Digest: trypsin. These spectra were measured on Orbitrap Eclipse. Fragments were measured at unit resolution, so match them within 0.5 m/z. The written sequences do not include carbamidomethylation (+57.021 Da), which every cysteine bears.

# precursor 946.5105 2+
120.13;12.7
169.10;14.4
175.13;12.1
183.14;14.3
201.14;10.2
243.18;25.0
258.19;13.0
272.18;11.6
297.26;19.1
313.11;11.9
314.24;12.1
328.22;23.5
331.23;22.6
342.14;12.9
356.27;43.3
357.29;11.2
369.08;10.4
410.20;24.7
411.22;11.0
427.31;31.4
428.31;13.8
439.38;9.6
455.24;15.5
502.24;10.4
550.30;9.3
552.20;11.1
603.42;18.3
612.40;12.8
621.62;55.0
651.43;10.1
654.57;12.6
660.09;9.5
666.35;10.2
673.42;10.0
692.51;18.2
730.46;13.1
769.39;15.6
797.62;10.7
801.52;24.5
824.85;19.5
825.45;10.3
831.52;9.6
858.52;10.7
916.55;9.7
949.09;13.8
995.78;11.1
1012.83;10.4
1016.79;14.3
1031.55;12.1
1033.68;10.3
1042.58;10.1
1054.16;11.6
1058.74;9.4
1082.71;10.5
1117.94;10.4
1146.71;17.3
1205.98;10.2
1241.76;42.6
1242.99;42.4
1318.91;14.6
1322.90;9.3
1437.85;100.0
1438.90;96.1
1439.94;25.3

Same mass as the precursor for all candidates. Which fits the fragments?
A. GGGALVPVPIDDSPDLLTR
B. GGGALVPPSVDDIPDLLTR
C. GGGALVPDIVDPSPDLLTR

A = GGGALVPVPIDDSPDLLTR.

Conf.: 99%
Ions assigned: 175.13: y1 | 243.18: b4 | 258.19: y2-H2O | 328.22: a5 | 356.27: b5 | 357.29: b5 iso1 | 427.31: a6 | 455.24: b6 | 621.62: y11(2+) | 651.43: b8 | 730.46: b9-H2O | 801.52: y7 | 825.45: y15(2+) | 916.55: y8 | 1031.55: y9 | 1241.76: y11 | 1437.85: y13 | 1438.90: y13 iso1